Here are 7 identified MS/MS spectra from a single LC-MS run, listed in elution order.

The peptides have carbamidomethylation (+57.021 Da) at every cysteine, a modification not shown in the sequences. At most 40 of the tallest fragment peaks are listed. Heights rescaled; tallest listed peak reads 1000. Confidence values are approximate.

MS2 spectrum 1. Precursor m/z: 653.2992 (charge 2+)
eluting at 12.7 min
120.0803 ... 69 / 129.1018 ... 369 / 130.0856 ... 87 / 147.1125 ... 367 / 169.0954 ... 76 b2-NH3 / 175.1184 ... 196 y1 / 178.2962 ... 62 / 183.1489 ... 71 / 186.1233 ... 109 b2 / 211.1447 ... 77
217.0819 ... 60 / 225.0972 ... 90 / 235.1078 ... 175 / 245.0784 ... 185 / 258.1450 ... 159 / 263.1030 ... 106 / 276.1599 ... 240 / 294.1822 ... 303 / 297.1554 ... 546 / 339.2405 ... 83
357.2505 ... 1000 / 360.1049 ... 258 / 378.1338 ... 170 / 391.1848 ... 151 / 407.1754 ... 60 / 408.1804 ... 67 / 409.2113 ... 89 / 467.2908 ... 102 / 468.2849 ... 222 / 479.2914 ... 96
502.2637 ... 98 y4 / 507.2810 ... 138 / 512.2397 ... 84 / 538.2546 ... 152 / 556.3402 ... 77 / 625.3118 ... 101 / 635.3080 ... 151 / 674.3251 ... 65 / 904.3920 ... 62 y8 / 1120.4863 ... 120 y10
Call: GKDTTEGDTPER - 0.90
Share of listed intensity explained: 10% | Species: Mus musculus | Order taken from the database: G1-K2, D3-T4, T5-D8, T9-E11

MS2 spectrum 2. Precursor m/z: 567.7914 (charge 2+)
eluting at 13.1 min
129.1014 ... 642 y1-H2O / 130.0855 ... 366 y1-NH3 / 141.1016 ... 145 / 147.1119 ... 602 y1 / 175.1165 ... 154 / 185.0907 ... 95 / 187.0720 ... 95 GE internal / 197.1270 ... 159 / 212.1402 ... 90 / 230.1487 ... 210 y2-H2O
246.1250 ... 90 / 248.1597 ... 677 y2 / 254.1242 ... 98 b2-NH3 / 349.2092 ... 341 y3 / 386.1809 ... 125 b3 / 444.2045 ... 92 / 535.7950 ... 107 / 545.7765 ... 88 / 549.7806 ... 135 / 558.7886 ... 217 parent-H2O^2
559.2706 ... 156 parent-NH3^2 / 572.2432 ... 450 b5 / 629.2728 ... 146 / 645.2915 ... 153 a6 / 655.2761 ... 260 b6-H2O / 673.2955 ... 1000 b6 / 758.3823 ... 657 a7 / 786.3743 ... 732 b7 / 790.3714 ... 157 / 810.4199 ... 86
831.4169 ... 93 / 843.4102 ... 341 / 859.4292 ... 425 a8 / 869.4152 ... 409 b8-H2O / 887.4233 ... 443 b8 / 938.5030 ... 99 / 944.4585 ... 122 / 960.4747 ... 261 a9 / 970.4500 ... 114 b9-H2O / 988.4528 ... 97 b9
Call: NRDGETLTTK - 0.99
Share of listed intensity explained: 79% | Species: Mus musculus | Order taken from the database: N1-D3, G4-E5

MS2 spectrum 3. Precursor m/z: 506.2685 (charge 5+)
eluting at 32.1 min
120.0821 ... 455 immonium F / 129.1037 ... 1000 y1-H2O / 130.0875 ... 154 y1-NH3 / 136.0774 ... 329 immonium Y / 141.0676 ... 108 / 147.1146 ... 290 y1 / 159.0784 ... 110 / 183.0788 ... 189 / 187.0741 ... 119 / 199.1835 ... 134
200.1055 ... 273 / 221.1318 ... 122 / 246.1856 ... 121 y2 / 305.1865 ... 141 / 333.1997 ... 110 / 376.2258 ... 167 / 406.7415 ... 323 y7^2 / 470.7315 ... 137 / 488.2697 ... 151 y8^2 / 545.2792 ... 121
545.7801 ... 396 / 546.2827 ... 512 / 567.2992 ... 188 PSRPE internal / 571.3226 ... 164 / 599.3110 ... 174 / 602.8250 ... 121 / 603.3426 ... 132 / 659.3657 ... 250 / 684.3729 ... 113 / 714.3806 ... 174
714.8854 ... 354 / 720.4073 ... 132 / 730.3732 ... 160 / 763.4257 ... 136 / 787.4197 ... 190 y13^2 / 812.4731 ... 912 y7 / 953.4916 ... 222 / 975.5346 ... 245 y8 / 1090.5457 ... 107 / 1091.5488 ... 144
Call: IKGEIEFHNVTFHYPSRPEVK - 0.90
Share of listed intensity explained: 46% | Species: Mus musculus | Order taken from the database: I1-H8, N9-H13, P15-E19

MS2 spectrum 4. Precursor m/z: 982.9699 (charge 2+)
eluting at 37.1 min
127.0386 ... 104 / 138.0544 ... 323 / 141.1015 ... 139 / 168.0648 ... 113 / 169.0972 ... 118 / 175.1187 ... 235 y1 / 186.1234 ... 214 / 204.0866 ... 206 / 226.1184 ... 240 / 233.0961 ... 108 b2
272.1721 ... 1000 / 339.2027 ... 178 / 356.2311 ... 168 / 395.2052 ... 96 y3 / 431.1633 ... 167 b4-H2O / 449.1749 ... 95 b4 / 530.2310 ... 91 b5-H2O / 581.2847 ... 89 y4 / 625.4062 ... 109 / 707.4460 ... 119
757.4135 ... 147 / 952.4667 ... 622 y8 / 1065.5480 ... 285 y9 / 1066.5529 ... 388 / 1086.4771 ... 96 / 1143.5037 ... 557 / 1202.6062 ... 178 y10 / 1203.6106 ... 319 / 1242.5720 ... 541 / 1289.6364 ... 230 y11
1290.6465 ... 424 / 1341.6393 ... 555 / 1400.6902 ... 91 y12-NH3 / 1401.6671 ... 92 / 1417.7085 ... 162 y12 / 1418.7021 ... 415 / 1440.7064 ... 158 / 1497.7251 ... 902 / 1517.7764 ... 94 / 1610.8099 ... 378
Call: MTESVQSHIGSLNWGYR - 0.99
Share of listed intensity explained: 23% | Species: Mus musculus | Order taken from the database: M1-T2, E3-S4, G10-N13, G15-Y16

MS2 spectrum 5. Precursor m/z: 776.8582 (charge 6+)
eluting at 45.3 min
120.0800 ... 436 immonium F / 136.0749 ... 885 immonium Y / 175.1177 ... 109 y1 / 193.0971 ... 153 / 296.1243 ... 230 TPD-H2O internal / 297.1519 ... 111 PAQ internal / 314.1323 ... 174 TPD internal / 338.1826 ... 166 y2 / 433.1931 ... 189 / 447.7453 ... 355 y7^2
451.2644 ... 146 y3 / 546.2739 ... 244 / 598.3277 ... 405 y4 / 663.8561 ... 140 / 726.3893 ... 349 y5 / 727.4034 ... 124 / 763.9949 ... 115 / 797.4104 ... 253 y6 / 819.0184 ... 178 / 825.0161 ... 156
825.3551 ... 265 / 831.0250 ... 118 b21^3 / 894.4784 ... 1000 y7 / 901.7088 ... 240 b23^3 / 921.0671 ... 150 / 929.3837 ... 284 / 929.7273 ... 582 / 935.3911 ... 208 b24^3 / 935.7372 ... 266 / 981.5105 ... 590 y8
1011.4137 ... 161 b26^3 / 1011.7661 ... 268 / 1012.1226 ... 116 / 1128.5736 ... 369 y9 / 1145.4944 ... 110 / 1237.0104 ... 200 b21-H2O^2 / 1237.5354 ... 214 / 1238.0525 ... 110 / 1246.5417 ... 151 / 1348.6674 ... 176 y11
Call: LEHTHFFSHHGEGGHYHYDTTPDTVEYLGYFSPAQFLYR - 0.90
Share of listed intensity explained: 64% | Order taken from the database: L1-T21, P22-D23, V25-E26, Y27-L28, G29-Y30

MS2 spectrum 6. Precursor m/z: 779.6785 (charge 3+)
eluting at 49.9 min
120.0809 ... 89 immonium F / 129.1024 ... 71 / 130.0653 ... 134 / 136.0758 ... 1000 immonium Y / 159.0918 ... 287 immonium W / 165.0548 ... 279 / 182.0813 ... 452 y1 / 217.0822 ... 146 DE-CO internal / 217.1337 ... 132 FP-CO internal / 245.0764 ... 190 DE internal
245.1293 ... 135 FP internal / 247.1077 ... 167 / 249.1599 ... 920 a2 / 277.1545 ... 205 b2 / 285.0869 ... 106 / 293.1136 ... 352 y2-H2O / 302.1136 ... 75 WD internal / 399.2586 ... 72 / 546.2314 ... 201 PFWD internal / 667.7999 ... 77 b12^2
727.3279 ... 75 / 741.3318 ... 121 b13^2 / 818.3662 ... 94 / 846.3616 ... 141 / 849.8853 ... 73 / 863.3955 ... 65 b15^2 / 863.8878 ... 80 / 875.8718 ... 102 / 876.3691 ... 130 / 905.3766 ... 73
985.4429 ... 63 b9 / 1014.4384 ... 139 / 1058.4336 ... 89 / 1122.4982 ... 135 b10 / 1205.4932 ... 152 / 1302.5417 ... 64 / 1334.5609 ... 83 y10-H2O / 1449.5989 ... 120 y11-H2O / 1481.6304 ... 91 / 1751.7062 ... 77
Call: YISGSSFKDHPDFPFWDEY - 0.90
Share of listed intensity explained: 69% | Species: Mus musculus | Order taken from the database: Y1-I2, S3-D9, P11-D12, P14-F15, W16-E18

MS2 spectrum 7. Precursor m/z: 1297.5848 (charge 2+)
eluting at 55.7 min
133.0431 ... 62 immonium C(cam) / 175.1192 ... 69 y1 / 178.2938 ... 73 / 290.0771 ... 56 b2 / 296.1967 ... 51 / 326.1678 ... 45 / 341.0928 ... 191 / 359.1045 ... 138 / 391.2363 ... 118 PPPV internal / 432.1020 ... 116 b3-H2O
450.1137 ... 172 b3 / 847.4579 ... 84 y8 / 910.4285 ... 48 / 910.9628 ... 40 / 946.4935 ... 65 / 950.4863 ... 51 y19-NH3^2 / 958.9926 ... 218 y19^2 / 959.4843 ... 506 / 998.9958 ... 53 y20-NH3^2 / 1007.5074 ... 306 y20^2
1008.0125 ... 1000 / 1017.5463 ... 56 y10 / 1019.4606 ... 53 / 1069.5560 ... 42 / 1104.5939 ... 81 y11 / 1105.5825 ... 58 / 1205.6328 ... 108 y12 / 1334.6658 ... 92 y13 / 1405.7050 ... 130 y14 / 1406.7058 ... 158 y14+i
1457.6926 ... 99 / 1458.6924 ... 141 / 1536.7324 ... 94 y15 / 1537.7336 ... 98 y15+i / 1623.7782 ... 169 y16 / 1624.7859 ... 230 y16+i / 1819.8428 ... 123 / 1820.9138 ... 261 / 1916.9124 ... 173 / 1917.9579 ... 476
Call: ECCMPPPVSMAETSAVCAAASVLR - 0.99
Share of listed intensity explained: 41% | Species: Mus musculus | Order taken from the database: E1-C2, P6-V8, A15-V16, C17-L23

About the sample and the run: Sampled organism(s): Mus musculus. Conditions of this sample: material: liver; extract: carbamyl-lysine peptide immunoenrichment. The proteins were cleaved with trypsin. MS2 spectra: HCD, acquired on Orbitrap Fusion Lumos.